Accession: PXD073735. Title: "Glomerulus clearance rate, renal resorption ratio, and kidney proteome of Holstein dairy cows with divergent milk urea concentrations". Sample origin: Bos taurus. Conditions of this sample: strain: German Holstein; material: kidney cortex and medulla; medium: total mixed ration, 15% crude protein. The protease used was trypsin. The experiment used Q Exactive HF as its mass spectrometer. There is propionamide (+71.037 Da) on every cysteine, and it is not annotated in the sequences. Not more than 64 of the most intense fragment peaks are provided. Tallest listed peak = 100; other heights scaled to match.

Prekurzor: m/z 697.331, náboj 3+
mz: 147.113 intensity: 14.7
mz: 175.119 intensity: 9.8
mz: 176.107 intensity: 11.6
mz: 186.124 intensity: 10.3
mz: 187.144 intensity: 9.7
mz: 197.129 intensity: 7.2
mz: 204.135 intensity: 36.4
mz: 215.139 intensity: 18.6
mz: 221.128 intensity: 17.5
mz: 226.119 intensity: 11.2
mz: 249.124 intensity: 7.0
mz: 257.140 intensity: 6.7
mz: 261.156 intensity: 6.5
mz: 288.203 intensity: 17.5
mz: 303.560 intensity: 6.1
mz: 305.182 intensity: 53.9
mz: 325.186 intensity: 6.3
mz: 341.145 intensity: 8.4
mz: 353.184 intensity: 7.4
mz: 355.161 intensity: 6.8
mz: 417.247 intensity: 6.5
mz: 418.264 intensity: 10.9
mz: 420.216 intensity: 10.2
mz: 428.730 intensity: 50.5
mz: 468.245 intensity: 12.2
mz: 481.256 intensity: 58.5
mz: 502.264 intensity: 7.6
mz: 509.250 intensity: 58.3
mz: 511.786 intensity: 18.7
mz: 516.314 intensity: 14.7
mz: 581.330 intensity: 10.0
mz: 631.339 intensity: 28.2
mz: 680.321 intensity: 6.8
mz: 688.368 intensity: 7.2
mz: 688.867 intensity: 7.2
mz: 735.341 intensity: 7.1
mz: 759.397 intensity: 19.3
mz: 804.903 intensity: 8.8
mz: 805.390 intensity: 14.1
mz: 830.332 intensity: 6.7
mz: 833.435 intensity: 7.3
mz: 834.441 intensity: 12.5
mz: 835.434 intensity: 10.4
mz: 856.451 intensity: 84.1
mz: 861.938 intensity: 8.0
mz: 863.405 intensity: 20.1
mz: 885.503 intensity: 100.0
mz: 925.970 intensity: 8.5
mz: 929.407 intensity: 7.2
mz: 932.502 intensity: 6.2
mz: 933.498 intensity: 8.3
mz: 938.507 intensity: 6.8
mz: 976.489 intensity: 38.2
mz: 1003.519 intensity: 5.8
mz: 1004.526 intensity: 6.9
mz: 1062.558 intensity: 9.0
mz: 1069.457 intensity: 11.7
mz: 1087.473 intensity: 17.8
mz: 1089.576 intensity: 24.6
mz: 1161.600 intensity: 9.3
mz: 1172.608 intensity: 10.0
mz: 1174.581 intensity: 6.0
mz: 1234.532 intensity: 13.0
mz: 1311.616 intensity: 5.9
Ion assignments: 856.451 y7, 428.730 y7 2+, 631.339 y5, 759.397 y6, 1087.473 b10, 221.128 a2, 288.203 y2, 516.314 y4, 1234.532 b11, 1069.457 b10-H2O, 420.216 y7-NH3 2+, 175.119 y1, 1161.600 y10, 341.145 internal-PQD, 502.264 y8 2+, 929.407 b8, 249.124 b2, 1004.526 y8 isotope, 830.332 b7, 417.247 y3, 1003.519 y8
What it could be:
#1 FTAEN[+0.9840]HEVSAFPQDVEIR (confidence 0.90)
Modifications: deamidation on N5; Explained intensity: 33%; Backbone bonds with an ion: 11 of 17; Source protein: Xylulose kinase (XYLB, Q3SYZ6); Precursor neutral mass: 2088.971 Da; Order not fixed by the main ion series: F1-T2, A3-E7, S9-A10